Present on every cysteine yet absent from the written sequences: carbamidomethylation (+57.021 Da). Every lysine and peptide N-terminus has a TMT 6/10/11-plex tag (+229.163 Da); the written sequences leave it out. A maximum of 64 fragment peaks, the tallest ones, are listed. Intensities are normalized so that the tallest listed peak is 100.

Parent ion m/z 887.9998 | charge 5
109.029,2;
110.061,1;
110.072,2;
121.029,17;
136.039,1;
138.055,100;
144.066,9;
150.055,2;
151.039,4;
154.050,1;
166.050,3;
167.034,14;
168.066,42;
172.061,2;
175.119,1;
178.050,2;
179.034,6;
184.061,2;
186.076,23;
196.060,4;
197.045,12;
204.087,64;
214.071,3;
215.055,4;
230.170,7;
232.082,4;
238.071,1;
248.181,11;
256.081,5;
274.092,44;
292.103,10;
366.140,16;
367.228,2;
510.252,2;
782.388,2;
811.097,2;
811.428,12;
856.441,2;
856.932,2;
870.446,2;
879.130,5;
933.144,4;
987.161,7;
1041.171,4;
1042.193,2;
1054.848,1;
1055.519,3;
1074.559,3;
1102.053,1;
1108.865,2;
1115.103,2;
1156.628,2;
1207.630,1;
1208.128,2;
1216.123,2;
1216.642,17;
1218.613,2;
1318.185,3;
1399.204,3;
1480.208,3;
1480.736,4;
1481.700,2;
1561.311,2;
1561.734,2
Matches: unassigned
Neutral mass: 4434.963 Da

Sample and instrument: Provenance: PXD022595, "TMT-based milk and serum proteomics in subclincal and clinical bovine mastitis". Organism(s): Bos taurus. Experimental condition: material: serum. Protease for the digest: trypsin. The instrument used was Q Exactive.